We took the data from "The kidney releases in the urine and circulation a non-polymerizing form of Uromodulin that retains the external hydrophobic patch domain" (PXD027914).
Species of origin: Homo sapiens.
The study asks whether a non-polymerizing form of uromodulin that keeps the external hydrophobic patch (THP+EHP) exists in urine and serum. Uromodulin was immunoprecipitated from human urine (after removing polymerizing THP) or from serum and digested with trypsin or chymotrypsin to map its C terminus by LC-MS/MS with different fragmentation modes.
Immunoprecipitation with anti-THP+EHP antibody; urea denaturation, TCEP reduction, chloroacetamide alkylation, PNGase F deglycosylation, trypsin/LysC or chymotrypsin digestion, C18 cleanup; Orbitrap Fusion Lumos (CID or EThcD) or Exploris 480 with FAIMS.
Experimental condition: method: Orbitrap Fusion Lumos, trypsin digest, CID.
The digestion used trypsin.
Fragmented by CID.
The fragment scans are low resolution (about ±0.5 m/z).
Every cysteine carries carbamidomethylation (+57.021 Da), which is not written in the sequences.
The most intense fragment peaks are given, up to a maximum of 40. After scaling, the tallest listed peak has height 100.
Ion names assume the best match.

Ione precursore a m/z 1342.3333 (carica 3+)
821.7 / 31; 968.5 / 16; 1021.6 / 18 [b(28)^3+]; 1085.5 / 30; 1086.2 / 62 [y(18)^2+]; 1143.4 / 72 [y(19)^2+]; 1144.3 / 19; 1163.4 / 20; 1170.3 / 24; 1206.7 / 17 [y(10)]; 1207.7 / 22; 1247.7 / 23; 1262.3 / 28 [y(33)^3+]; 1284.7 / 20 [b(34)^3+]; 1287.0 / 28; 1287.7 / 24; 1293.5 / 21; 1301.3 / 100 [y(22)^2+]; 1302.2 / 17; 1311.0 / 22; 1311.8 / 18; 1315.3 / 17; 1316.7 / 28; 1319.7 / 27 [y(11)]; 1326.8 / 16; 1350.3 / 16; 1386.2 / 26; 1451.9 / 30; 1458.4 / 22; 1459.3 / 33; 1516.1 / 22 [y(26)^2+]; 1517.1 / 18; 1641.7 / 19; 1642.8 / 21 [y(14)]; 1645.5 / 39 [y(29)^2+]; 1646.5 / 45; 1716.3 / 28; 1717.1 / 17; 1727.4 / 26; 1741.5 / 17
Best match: QLFALYSGNDVTDISDDRFPKPPEIAN[Deamidated]GYVEHLFR
Probability: 55%
Could also be: something else, probability 45%
Precursor neutral mass: 4023.978 Da